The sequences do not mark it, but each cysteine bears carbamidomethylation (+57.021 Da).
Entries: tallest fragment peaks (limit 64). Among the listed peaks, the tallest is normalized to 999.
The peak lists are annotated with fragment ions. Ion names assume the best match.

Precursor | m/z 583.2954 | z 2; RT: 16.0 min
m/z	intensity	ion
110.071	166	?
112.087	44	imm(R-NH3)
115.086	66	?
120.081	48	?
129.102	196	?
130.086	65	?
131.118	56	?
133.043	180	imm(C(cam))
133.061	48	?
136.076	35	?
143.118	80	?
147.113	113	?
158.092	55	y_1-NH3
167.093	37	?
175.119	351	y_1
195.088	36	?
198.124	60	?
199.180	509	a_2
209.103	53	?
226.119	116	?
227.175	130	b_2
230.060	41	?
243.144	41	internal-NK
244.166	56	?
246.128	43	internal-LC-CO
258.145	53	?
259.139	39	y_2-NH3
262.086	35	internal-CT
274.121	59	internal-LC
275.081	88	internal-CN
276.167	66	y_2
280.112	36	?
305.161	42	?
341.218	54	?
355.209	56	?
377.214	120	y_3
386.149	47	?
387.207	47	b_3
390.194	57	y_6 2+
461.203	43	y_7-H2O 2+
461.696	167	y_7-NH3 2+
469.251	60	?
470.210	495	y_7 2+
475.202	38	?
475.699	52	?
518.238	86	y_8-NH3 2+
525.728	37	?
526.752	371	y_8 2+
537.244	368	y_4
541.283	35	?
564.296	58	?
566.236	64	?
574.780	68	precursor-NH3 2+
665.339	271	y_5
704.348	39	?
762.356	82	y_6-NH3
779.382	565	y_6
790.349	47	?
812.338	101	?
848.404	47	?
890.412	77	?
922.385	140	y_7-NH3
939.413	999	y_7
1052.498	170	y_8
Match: ILCNKCTTR
Certainty: 99%
Other contenders: none found
PTMs: only the fixed ones | Formula: C46H84N16O15S2 | Monoisotopic mass: 1164.5743 Da | Precursor mass error: +1.6 ppm | Backbone bonds with an ion: 8 of 8 | Protein match: Four and a half LIM domains protein 1 (FHL1, Q13642) | Location: 87-95 | Neutral mass: 1164.576 Da

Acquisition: Organism: Homo sapiens. Sample details: clinical group: histologically normal; time: adult; material: heart; extract: SDS-PAGE gel protein fractionation; method: gel fractionation, LTQ Orbitrap Elite; fraction: 16. Proteins were subjected to digestion with trypsin. Tandem mass spectra were obtained by HCD.